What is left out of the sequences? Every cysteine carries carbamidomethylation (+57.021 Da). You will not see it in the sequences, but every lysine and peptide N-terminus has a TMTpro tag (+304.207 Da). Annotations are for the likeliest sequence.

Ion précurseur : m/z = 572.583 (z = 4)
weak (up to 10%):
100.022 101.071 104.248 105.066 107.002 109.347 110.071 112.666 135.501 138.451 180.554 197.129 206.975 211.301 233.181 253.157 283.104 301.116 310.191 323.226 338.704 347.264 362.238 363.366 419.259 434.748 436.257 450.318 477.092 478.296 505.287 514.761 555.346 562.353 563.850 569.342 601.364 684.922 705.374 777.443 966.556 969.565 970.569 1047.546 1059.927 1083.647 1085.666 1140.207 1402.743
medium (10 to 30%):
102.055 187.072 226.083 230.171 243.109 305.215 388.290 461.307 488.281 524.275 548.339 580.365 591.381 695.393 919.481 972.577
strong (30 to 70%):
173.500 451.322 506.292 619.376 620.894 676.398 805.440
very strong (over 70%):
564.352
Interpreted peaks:
y4++ 564.352
b3 506.292
b6 805.440
b5 676.398
b4 619.376
y1 451.322
y5++ 620.894
cleaved tag 305.215
y3 695.393
b3-H2O 488.281
internal GE 187.072
E immonium 102.055
y2 580.365
b7 919.481
internal NQ 243.109
a4 591.381
internal KD 548.339
b2 419.259
y2-H2O 562.353
a3 478.296
a6 777.443
y6++ 684.922
b4-H2O 601.364
b8 1047.546
b1 362.238
y4-H2O++ 555.346
internal GEN 301.116
internal GEN-H2O 283.104
Q immonium 101.071
ID: GGSLGENQIKDEK
Assignment confidence: firm, 99%
PTMs: only the fixed ones
Chemical formula: C80[13C]21H170N20[15N]6O32
Calculated monoisotopic mass: 2286.3001 Da
Explained intensity: 68%
Backbone bonds with an ion: 12 of 12
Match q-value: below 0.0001
From protein: Caldesmon 1 (Cald1, E9QA16)
Position in protein: 198-210
Taxon: Mus musculus
Order not fixed by the main ion series: none

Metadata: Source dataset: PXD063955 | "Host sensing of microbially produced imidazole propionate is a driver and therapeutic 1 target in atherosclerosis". Species: Mus musculus. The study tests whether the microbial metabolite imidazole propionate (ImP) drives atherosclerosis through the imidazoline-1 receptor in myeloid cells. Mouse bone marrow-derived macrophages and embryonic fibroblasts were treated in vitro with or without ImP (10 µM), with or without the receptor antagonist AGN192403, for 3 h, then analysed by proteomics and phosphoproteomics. The proteins had been digested by trypsin. Spectra were recorded on Orbitrap Fusion using HCD fragmentation.